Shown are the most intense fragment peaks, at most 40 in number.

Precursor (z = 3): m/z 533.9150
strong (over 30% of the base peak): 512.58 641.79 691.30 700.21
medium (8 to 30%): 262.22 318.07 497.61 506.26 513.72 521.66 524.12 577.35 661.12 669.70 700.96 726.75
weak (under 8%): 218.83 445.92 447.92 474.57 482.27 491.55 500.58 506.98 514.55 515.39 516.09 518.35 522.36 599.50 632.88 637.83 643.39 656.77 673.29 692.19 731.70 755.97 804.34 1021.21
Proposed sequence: M(+15.99)AVEETGRGVYEDK (0.99)
Molecular formula: C66H106N18O26S
Calculated mass: 1598.7246 Da
Precursor mass error: -0.9 ppm
Bond coverage: 8 of 13
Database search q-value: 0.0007
Protein's organism: Trichococcus patagoniensis
Order not shown by the fragments: T6-R8, G9-V10, Y11-E12, D13-K14
Fragment ions: 218.83 is b2 | 262.22 is y2 | 318.07 is b3 | 445.92 is b8^2+ | 512.58 is y9^2+ | 524.12 is b10^2+ | 577.35 is y10^2+ | 632.88 is y11-H2O^2+ | 641.79 is y11^2+ | 661.12 is b12-H2O^2+ or b12-NH3^2+ | 669.70 is b12^2+ | 691.30 is y12^2+ | 726.75 is y13^2+

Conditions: Sample species: Trichococcus patagoniensis. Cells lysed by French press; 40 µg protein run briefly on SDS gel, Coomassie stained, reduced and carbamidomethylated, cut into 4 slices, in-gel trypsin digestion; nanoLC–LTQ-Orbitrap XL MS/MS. Experimental condition: strain: DSM 18806T; material: cells; treatment: growth at 30 °C; extract: French press lysate, in-gel tryptic digest; fraction: gel slice b. Digest: trypsin. Fragmentation by CID. Fragment masses are of low resolution, good to about 0.5 m/z.